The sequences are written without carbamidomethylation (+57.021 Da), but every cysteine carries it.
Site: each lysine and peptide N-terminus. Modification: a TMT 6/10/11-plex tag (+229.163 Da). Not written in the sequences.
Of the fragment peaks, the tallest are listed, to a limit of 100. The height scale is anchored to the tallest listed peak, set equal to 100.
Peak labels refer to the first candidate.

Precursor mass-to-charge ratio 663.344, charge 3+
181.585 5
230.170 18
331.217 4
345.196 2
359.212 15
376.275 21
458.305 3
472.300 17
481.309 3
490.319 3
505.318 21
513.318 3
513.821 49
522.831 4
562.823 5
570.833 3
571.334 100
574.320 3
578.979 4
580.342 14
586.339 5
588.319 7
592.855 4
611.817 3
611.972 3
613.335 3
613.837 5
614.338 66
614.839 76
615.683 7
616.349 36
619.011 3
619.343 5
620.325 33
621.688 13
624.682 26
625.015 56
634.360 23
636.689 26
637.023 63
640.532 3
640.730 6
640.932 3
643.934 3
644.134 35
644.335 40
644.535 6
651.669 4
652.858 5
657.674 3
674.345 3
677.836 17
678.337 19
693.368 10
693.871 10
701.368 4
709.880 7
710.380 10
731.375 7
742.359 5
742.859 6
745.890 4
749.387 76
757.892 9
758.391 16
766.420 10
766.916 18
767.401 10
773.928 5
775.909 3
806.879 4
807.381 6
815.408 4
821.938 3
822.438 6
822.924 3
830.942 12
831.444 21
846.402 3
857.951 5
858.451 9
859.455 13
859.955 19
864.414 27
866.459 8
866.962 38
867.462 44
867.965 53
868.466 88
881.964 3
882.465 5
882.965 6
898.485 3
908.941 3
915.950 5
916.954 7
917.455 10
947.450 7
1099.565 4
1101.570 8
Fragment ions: y1 +K (376.275), y2 +E (505.318), y3 +E (634.360), y4 +D (749.387), y5 +D (864.414), y9++ (815.408), b1 +E (359.212), b2 +I (472.300), b3 +N (586.339), b6++ +KT(ph)D (620.325), b7++ +D (677.836), b8++ +E (742.359), b9++ +E (806.879), y3-H2O (616.349), y4-H2O (731.375), y5-H2O (846.402), y6-H3PO4 (947.450), y7-H3PO4++ (652.858), y8-H3PO4++ (709.880), y9-H3PO4++ (766.420), b5-H3PO4++ (513.821), b6-H3PO4++ (571.334), b8-H3PO4++ (693.368), b9-H3PO4++ (757.892), a1 (331.217), precursor-NH3+++ (657.674), cleaved tag (230.170), b7++ isotope (678.337), b8-H3PO4++ isotope (693.871), y8-H3PO4++ isotope (710.380), b8++ isotope (742.859), b9-H3PO4++ isotope (758.391), y9-H3PO4++ isotope (766.916), b9++ isotope (807.381)
Leading candidate: EINKT(ph)DDEEK, probability 0.99
Mods: phosphorylation on T5; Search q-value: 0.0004; Order not shown by the fragments: K4-T5

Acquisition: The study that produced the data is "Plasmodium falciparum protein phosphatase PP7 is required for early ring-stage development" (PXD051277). organism=Plasmodium falciparum 3D7. Sample conditions: strain: 3D7 DiCre PP7-HA:loxP; material: schizonts (saponin-lysed parasite pellet); medium: RPMI 1640 with Albumax II in human erythrocytes; extract: SMOAC phosphopeptide enrichment, basic reversed-phase fractionation; tmt channels: vehicle (DMSO) vs rapamycin-induced PP7 disruption, 5 each; fraction: fraction 4. The sample was digested using trypsin. Instrument: Orbitrap Eclipse, CID.